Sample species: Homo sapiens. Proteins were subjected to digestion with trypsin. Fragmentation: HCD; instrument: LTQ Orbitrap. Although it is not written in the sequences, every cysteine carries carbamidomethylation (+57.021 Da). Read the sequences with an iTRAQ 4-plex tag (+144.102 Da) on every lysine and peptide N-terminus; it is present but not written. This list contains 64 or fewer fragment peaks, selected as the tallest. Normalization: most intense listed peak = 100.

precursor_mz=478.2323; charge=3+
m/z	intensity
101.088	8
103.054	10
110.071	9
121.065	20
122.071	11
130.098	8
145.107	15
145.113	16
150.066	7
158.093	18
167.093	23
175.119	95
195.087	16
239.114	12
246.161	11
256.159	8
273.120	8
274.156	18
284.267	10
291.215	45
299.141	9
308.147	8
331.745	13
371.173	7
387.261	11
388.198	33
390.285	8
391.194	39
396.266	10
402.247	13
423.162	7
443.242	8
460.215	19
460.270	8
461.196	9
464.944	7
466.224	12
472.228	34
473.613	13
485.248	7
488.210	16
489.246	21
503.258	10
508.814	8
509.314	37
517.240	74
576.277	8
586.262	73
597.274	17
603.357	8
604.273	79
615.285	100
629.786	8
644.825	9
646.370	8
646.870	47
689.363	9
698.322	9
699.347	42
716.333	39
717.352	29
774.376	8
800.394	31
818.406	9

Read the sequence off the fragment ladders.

Precursor neutral mass is 1431.675 Da (m/z 478.2323, charge state 3+).

Take water plus a proton (19.018) as the start and read the y series from the C-terminus:
y1 175.119: +156.101 = R
y3 391.194: +216.075 = possibly D + T, or E + S
y5 615.285: +224.091 = possibly H + S
y6 716.333: +101.048 = T
MH+ exceeds the last y ion by 716.35, corresponding to a stretch of undetermined residues

The b ions, taken from the N-terminus, build up from a proton (1.007):
b1 274.156: +273.149 = E with the terminal +144.10
b2 388.198: +114.042 = N
b3 517.240: +129.042 = E
b4 604.273: +87.033 = S
b5 717.352: +113.079 = L/I
b6 818.406: +101.054 = T

These singly charged ions give only part of the sequence: ENESLT[224.091][216.075]R. L = Leu or Ile.

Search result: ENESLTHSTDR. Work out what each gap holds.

224.091 = HS (calculated 224.091)
216.075 = TD (calculated 216.075)
Calculated mass 1431.671 Da; observed 1431.675 Da.

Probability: 0.99
Explained peaks: 615.285 (y5), 175.119 (y1), 604.273 (b4), 517.240 (b3), 586.262 (b4-18), 699.347 (b5-18), 716.333 (y6), 391.194 (y3), 472.228 (precursor-18^3), 388.198 (b2), 800.394 (b6-18), 717.352 (b5), 489.246 (a3), 460.215 (y4-18), 274.156 (b1), 158.093 (y1-17), 597.274 (y5-18), 239.114 (internal-TH), 246.161 (a1), 461.196 (y4-17), 698.322 (y6-18), 689.363 (a5), 299.141 (y5-18^2), 110.071 (immonium H), 818.406 (b6), 576.277 (a4), 308.147 (y5^2), 273.120 (y2-17), 629.786 (b10^2), 371.173 (b2-17)